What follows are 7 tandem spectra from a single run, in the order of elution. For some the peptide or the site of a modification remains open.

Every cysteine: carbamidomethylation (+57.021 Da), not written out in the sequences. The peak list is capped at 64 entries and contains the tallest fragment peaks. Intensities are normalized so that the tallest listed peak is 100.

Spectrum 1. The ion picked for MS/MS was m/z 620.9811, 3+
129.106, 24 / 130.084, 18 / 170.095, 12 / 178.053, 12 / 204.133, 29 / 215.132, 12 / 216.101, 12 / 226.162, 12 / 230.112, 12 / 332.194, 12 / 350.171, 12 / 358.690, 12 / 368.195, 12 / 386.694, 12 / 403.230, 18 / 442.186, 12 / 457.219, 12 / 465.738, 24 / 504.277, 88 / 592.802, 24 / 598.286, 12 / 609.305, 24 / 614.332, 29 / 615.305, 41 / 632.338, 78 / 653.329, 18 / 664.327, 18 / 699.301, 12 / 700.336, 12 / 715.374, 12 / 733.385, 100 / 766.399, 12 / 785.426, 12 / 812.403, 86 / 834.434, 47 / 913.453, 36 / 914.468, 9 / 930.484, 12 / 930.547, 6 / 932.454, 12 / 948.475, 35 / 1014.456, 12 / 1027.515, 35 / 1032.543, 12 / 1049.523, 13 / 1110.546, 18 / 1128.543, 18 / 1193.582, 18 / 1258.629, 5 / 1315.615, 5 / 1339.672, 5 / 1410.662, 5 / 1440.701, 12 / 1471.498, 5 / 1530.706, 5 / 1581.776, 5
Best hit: not identified
Neutral mass: 1859.921 Da

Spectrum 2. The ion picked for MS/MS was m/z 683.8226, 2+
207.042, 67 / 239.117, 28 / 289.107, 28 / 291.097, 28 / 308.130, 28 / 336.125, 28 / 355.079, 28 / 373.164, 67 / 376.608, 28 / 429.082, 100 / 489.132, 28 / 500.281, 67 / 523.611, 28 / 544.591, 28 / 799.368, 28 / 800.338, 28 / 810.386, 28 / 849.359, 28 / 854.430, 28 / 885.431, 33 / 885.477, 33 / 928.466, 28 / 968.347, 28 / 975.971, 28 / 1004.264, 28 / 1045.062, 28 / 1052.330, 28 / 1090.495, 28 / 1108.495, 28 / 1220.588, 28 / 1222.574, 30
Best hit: not identified
Neutral mass: 1365.631 Da

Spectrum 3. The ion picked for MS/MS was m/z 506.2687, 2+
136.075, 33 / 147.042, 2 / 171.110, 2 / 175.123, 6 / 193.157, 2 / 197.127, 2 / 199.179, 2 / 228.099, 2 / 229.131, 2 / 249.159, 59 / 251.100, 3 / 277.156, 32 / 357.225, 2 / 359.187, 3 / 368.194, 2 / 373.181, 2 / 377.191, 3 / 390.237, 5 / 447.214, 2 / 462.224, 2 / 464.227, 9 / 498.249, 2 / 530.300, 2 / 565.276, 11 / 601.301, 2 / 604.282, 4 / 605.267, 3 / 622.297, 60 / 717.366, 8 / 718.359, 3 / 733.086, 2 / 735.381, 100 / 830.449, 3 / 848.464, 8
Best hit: YLLGTSMAR [0.90]
Theoretical neutral mass: 1010.5219 Da
Neutral mass: 1010.523 Da
Matched peaks:
136.075, 33 <imm. Y> / 147.042, 2 <unknown> / 171.110, 2 <unknown> / 175.123, 6 <unknown> / 193.157, 2 <unknown> / 197.127, 2 <unknown> / 199.179, 2 <unknown> / 228.099, 2 <unknown> / 229.131, 2 <y2-NH3> / 249.159, 59 <a2> / 251.100, 3 <unknown> / 277.156, 32 <b2> / 357.225, 2 <unknown> / 359.187, 3 <y7-H2O²⁺> / 368.194, 2 <y7²⁺> / 373.181, 2 <unknown> / 377.191, 3 <unknown> / 390.237, 5 <b3> / 447.214, 2 <unknown> / 462.224, 2 <unknown> / 464.227, 9 <y4> / 498.249, 2 <unknown> / 530.300, 2 <b5-H2O> / 565.276, 11 <y5> / 601.301, 2 <unknown> / 604.282, 4 <y6-H2O> / 605.267, 3 <y6-NH3> / 622.297, 60 <y6> / 717.366, 8 <y7-H2O> / 718.359, 3 <y7-NH3> / 733.086, 2 <unknown> / 735.381, 100 <y7> / 830.449, 3 <y8-H2O> / 848.464, 8 <y8>

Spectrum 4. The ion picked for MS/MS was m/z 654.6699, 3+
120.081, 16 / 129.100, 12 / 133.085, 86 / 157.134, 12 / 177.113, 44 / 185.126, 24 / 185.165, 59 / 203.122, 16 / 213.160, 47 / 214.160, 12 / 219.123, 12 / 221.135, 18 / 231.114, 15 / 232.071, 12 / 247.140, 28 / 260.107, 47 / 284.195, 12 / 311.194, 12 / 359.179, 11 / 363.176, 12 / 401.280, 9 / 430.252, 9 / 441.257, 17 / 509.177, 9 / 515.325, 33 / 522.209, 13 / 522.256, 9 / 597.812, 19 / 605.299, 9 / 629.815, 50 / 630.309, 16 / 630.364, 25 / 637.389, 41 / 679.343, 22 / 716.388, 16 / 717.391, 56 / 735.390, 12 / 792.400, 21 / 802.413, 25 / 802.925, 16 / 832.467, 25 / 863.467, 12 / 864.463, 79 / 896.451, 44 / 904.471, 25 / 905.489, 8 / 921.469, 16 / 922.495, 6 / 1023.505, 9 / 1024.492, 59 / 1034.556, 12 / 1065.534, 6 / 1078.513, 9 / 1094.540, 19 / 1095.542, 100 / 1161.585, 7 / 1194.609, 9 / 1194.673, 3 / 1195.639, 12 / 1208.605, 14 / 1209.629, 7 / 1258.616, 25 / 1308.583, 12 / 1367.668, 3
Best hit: AGMVFVVPAGHPFVTM(ox)ASK [0.85]
Theoretical neutral mass: 1960.9903 Da
Species: Cicer arietinum
Neutral mass: 1960.988 Da
Matched peaks:
120.081, 16 <imm. F> / 129.100, 12 <unknown> / 133.085, 86 <unknown> / 157.134, 12 <unknown> / 177.113, 44 <unknown> / 185.126, 24 <unknown> / 185.165, 59 <unknown> / 203.122, 16 <unknown> / 213.160, 47 <unknown> / 214.160, 12 <unknown> / 219.123, 12 <unknown> / 221.135, 18 <unknown> / 231.114, 15 <unknown> / 232.071, 12 <unknown> / 247.140, 28 <unknown> / 260.107, 47 <b3> / 284.195, 12 <unknown> / 311.194, 12 <unknown> / 359.179, 11 <b4> / 363.176, 12 <unknown> / 401.280, 9 <unknown> / 430.252, 9 <unknown> / 441.257, 17 <unknown> / 509.177, 9 <unknown> / 515.325, 33 <unknown> / 522.209, 13 <unknown> / 522.256, 9 <unknown> / 597.812, 19 <y12-CH4SO²⁺> / 605.299, 9 <unknown> / 629.815, 50 <y12²⁺> / 630.309, 16 <unknown> / 630.364, 25 <unknown> / 637.389, 41 <unknown> / 679.343, 22 <y13²⁺> / 716.388, 16 <unknown> / 717.391, 56 <unknown> / 735.390, 12 <unknown> / 792.400, 21 <unknown> / 802.413, 25 <y15²⁺> / 802.925, 16 <unknown> / 832.467, 25 <unknown> / 863.467, 12 <unknown> / 864.463, 79 <unknown> / 896.451, 44 <y8> / 904.471, 25 <unknown> / 905.489, 8 <unknown> / 921.469, 16 <unknown> / 922.495, 6 <unknown> / 1023.505, 9 <unknown> / 1024.492, 59 <unknown> / 1034.556, 12 <unknown> / 1065.534, 6 <unknown> / 1078.513, 9 <unknown> / 1094.540, 19 <unknown> / 1095.542, 100 <unknown> / 1161.585, 7 <y11> / 1194.609, 9 <unknown> / 1194.673, 3 <unknown> / 1195.639, 12 <unknown> / 1208.605, 14 <unknown> / 1209.629, 7 <unknown> / 1258.616, 25 <y12> / 1308.583, 12 <unknown> / 1367.668, 3 <unknown>

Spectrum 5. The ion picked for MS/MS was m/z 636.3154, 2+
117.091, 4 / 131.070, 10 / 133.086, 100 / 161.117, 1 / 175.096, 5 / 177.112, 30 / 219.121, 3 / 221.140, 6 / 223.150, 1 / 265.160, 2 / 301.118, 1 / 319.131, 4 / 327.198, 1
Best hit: WLKEHSSCPK [0.50]
Neutral mass: 1270.616 Da
Matched peaks: -

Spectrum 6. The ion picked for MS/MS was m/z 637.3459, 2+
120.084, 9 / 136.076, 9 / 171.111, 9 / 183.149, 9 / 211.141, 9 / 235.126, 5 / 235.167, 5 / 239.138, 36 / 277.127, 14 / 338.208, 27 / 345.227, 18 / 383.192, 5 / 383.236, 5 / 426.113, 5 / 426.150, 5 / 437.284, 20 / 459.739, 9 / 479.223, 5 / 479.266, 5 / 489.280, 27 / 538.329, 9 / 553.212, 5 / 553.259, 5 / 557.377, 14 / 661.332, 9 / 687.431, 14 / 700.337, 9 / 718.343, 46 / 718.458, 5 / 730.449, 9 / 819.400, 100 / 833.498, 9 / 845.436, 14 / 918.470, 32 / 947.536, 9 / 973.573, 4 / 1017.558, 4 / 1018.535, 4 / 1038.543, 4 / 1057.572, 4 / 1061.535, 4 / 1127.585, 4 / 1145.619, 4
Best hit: unidentified
Neutral mass: 1272.677 Da

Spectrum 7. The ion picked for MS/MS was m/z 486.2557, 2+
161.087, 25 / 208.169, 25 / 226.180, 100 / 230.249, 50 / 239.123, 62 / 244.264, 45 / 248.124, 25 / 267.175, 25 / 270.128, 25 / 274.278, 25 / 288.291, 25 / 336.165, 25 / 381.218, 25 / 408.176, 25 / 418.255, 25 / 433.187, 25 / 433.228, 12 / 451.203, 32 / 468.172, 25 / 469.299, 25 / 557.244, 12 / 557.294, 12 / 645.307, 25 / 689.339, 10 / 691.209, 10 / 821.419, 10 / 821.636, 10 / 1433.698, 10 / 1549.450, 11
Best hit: unassigned
Neutral mass: 970.497 Da

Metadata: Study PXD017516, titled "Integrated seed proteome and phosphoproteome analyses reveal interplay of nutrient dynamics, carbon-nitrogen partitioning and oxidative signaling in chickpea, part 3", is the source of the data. The sample analysed here came from Cicer arietinum. Phosphoproteome study of chickpea seeds across three sequential developmental phases (nutrient synthesis, accumulation and utilization), spanning the photoheterotrophic developing seed to mature and germinating seeds. TiO2-enriched phosphopeptides from each phase were analysed in triplicate. The sample: material: seed; extract: TiO2 phosphopeptide enrichment. Enzyme: trypsin. Instrument used: TripleTOF 6600.